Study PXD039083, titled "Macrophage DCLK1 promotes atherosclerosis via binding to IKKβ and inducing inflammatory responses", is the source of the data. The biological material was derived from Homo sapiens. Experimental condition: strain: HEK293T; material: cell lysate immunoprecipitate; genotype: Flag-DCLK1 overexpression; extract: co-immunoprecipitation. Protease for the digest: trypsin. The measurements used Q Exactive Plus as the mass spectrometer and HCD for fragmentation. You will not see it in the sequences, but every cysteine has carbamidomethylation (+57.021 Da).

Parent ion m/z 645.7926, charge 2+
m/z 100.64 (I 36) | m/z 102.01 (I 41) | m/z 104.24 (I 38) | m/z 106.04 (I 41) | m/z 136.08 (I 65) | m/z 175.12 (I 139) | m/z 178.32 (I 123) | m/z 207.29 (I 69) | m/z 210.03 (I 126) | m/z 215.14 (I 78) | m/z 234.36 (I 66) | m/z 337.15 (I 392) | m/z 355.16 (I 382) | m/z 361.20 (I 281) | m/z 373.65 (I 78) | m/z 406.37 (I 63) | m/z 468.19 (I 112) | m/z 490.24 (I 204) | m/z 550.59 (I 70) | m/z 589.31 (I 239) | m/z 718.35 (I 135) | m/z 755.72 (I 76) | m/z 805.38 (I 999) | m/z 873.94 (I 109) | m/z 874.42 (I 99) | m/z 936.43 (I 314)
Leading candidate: [Gln->pyro-Glu]-QAATMSEVEWR (0.99)
Monoisotopic mass: 1289.5710 Da; Explained intensity: 73%; Taxon: Homo sapiens; Precursor neutral mass: 1289.571 Da; Residues whose order the peaks leave open: Q1-T4
Assigned peaks:
| m/z | ion |
|---|---|
| 175.12 | y1 |
| 337.15 | b4-H2O |
| 355.16 | b4 |
| 361.20 | y2 |
| 468.19 | b5-H2O |
| 490.24 | y3 |
| 589.31 | y4 |
| 718.35 | y5 |
| 805.38 | y6 |
| 936.43 | y7 |